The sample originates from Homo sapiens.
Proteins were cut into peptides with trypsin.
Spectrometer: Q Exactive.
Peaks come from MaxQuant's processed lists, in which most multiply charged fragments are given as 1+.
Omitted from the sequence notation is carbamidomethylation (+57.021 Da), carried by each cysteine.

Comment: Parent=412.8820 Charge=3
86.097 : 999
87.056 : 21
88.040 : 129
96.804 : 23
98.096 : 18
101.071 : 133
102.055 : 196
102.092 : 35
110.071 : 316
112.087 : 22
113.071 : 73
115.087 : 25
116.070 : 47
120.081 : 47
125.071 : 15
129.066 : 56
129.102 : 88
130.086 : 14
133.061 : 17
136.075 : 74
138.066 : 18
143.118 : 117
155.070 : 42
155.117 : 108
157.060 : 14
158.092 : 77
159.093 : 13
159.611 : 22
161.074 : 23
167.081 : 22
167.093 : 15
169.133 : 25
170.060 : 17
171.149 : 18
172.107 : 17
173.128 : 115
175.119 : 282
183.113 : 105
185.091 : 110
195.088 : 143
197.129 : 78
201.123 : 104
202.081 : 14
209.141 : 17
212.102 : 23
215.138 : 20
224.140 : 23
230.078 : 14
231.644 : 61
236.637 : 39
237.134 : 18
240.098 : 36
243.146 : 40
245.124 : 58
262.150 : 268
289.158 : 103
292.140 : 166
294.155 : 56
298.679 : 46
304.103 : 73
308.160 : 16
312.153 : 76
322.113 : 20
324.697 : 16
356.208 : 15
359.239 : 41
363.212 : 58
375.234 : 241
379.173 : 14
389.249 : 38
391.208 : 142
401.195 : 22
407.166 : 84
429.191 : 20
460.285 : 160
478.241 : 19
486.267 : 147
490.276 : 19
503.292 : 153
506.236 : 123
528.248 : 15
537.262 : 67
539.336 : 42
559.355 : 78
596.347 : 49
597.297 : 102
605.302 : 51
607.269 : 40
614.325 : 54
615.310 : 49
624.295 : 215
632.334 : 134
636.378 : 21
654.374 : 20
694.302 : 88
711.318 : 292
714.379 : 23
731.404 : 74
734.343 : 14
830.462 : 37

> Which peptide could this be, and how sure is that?
DPGHVVEQLSR, near certain, 99%

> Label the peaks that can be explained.
86.10 is Imm-L/I; 88.04 is a1; 101.07 is Imm-Q; 102.06 is Imm-E; 110.07 is Imm-H; 112.09 is Imm-R-NH3; 158.09 is y1-NH3; 167.09 is internal GH-CO; 173.13 is internal LS-CO; 175.12 is y1; 183.11 is internal LS-H2O; 185.09 is a2; 195.09 is internal GH; 201.12 is internal LS; 209.14 is internal HV-CO; 237.13 is internal HV; 243.15 is y4-H2O(2+); 245.12 is y2-NH3; 262.15 is y2; 292.14 is internal PGH; 294.16 is internal GHV; 308.16 is y5-NH3(2+); 375.23 is y3; 379.17 is a4; 391.21 is internal PGHV; 407.17 is b4; 478.24 is a5; 486.27 is y4-NH3; 490.28 is internal PGHVV; 503.29 is y4; 506.24 is b5; 605.30 is b6; 614.33 is y5-H2O; 615.31 is y5-NH3; 632.33 is y5; 714.38 is y6-NH3; 731.40 is y6; 734.34 is b7

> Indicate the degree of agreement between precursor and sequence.
The calculated value is m/z 412.8826, and the resulting error is -1.4 ppm.

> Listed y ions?
y1, y2, y3, y4, y5 and y6.

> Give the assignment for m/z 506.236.
The peak at m/z 506.236 is b5: the first 5 residues (DPGHV), charge 1+.